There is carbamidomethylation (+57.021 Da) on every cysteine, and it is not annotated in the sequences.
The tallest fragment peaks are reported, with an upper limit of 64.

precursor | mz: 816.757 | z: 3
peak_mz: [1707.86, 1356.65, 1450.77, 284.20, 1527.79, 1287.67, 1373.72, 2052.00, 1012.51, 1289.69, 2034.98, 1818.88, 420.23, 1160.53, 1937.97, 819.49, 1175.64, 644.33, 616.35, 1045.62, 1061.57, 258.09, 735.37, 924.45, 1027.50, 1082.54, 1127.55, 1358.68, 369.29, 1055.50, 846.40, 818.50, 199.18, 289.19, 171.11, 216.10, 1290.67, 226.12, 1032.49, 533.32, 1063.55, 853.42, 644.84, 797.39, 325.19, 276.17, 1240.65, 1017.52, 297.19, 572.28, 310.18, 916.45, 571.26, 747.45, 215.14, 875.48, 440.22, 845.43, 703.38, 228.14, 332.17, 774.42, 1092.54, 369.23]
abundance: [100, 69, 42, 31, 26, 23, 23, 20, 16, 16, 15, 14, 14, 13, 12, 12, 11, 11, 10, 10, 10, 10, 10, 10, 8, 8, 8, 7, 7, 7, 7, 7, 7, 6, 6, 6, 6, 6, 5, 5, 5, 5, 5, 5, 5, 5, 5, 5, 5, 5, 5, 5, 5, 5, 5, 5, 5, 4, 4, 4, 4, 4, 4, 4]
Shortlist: {"LGLINTEPCPLLDHTASPVSWK": 0.99}
Modified residues: only the fixed ones
Formula: C110H174N28O33S
Monoisotopic mass: 2447.2519 Da
Backbone bonds with an ion: 14 of 21
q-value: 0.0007
Species: Danio rerio
Precursor neutral mass: 2447.249 Da
Order not shown by the fragments: L1-G2, T6-E7, P8-C9, P10-L11, P18-V19, S20-K22
Assignments: y3 +SWK 420.23; y5 +PV 616.35; y6 +S 703.38; y7 +A 774.42; y8 +T 875.48; y9 +H 1012.51; y10 +D 1127.55; y11 +L 1240.65; y13 +PL 1450.77; y15 +PC 1707.86; y17 +TE 1937.97; y18 +N 2052.00; b2 +LG 171.11; b3 +L 284.20; y14-NH3++ 797.39; y15-H2O++ 845.43; y16-H2O 1818.88; y18-NH3 2034.98; int. NT 216.10; int. IN 228.14; int. PC 258.09

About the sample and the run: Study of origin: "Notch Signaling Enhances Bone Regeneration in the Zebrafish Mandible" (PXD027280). Origin (species): Danio rerio. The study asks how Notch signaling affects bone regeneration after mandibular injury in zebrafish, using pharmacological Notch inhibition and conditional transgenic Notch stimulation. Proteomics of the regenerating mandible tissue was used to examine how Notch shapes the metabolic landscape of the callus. Experimental condition: material: regenerating mandible tissue. The enzyme used for digestion was trypsin. For these measurements the instrument was Q Exactive HF. Multiply charged fragments may be listed at their singly charged m/z, since the data were charge-deconvoluted.